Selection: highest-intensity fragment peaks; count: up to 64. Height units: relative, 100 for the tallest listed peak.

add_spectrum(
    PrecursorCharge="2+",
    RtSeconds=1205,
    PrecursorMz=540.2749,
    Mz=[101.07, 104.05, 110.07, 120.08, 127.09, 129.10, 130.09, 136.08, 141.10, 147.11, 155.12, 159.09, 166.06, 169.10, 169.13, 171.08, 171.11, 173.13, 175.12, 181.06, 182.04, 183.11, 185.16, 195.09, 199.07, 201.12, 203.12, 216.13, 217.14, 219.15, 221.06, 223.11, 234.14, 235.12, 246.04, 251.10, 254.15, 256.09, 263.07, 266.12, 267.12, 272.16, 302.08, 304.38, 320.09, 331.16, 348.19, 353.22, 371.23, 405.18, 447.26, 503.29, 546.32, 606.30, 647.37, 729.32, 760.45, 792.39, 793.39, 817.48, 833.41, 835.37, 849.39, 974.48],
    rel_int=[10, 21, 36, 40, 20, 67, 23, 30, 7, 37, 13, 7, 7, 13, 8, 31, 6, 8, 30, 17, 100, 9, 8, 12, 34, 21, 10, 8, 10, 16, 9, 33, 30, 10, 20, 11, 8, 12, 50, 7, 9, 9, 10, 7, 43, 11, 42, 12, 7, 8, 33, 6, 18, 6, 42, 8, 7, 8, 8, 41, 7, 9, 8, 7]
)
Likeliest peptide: DM(ox)GLTVVNSK
Probability correct: 99%
Chemical formula: C44H78N12O17S
Error: +2.2 ppm
Backbone bonds with an ion: 8 of 9
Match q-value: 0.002
Neutral mass: 1078.535 Da
Order not shown by the fragments: D1-M2
Ion assignments: 129.10 y(1)-H2O+, 263.07 b(2)+, 320.09 b(3)+, 647.37 y(6)+, 348.19 y(3)+, 817.48 y(8)+, 147.11 y(1)+, 199.07 b(2)-CH4SO+, 447.26 y(4)+, 234.14 y(2)+, 130.09 y(1)-NH3+, 104.05 Imm-M, 546.32 y(5)+, 256.09 b(3)-CH4SO+, 331.16 y(3)-NH3+, 302.08 b(3)-H2O+, 216.13 y(2)-H2O+, 371.23 internal GLTV

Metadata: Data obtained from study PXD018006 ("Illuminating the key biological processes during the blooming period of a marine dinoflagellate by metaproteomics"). Taxon: Prorocentrum donghaiense. Experimental condition: material: cells (field phytoplankton); setting: coastal sea, dinoflagellate bloom area; extract: tryptic peptides, high-pH reversed-phase fraction. Protein digestion was performed with trypsin. The measurements used Q Exactive HF as the mass spectrometer and HCD for fragmentation.